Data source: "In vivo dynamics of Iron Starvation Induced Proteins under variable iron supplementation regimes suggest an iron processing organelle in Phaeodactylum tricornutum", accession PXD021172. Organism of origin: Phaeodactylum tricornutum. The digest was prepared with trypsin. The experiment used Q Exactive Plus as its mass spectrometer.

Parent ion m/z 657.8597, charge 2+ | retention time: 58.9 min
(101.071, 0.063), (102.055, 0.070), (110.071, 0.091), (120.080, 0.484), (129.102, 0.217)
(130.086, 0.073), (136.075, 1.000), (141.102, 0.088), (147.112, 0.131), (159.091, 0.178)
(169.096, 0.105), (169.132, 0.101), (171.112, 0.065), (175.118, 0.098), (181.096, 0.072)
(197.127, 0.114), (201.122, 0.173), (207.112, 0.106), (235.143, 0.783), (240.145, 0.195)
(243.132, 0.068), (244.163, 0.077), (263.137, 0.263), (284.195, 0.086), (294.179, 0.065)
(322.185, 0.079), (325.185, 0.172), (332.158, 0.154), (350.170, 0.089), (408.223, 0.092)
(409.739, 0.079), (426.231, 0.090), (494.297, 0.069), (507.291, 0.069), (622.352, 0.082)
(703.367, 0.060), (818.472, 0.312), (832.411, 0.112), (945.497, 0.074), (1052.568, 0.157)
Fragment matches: y1 at 147.112; y2 at 294.179; y4 at 494.297; y5 at 622.352; y7 at 818.472; y7++ at 409.739; y9 at 1052.568; b2 at 263.137; b3 at 350.170; y1-H2O at 129.102; y1-NH3 at 130.086; b3-H2O at 332.158; a2 at 235.143; internal-PV-CO at 169.132; internal-PV at 197.127; internal-TV at 201.122; internal-PVQ at 325.185; internal-PVQT at 426.231; imm Q at 101.071; imm F at 120.080; imm Y at 136.075
Leading candidate: YVSFPVQTVFK
How sure: firm
Alternative assignments: none close
Mods: none
Chemical formula: C65H95N13O16
Precursor error: +2.2 ppm
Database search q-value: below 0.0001
From protein: Uncharacterized protein (PHATRDRAFT_9444, B7FNT1)
Residues: 93-103
Precursor neutral mass: 1313.705 Da
Order not shown by the fragments: Y1-V2, P5-V6, T8-V9